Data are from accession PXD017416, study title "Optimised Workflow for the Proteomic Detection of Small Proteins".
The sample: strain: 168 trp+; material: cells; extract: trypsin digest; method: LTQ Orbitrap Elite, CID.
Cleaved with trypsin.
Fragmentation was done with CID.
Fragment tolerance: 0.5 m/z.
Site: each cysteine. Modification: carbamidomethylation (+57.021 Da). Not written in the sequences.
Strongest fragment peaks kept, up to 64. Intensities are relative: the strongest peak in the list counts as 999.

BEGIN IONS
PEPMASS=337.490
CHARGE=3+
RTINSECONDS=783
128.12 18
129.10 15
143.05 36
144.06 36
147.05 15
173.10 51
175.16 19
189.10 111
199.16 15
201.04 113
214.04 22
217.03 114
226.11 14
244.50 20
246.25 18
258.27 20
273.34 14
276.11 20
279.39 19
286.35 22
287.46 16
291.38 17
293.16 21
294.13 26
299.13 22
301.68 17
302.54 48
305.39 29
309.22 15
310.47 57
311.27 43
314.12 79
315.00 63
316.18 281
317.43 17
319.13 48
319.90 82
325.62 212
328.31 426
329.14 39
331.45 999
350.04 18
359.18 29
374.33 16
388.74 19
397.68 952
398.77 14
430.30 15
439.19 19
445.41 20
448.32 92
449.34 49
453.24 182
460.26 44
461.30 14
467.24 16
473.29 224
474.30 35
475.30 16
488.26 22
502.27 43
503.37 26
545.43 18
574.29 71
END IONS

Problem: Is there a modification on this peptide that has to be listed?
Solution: Negative.

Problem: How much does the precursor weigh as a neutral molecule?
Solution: Result 1009.448 Da; calc: (m/z − 1.00728) × 3.

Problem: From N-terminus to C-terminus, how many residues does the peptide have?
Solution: 8 amino acid residues.

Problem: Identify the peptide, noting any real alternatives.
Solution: {"DTDRDNFK": "98%"}

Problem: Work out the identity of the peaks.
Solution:
ion	m/z
a2	189.10
b2	217.03
y2	294.13
b3-H2O	314.12
b6^2	359.18
y6^2	397.68
y7^2	448.32
b4	488.26